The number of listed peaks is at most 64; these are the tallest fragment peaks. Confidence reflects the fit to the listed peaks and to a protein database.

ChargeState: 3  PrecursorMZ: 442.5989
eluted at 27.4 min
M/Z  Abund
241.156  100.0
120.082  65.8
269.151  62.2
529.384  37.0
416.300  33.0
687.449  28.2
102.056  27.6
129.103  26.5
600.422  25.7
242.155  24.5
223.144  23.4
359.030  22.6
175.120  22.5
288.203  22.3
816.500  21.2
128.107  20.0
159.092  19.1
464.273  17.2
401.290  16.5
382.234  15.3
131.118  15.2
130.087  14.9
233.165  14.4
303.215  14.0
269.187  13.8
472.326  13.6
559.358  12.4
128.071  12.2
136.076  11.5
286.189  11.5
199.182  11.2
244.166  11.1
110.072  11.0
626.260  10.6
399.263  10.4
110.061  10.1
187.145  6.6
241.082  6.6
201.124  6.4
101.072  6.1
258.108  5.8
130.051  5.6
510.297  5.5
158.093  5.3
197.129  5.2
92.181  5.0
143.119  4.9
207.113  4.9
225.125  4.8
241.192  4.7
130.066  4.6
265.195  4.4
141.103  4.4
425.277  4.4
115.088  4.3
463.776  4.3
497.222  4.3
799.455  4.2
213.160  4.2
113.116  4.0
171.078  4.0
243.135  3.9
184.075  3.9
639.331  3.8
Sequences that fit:
#1 [Delta:H(2)C(2)]-ELLQESALIRK - 85%
PTMs: an acetaldehyde adduct on the N-terminus; Precursor error: +2.6 ppm; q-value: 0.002; Species: Homo sapiens; Precursor neutral mass: 1324.775 Da; Order not shown by the fragments: E1-L2, R10-K11
Marked peaks: y2+ at 303.215, y3+ at 416.300, y4+ at 529.384, y4++ at 265.195, y5+ at 600.422, y6+ at 687.449, y7+ at 816.500, b2+ at 269.151, b3+ at 382.234, b4+ at 510.297, b5+ at 639.331, y1-H2O+ at 129.103, y1-NH3+ at 130.087, y2-NH3+ at 286.189, y8-H2O++ at 463.776, y8-NH3++ at 464.273, a1+ at 128.071, a2+ at 241.156, int(QE) at 258.108, imm Q at 101.072, imm E at 102.056

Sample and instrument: organism=Homo sapiens. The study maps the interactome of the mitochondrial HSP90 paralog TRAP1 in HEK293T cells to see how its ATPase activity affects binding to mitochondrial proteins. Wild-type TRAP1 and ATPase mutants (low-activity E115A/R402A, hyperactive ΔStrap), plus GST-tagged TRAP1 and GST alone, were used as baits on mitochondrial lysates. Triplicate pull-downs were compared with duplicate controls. Recorded for this sample: strain: HEK293T; material: mitochondrial lysate pull-down; treatment: bait: TRAP1 wild type. Digestion: trypsin. Instrument: Q Exactive (fragmentation by HCD).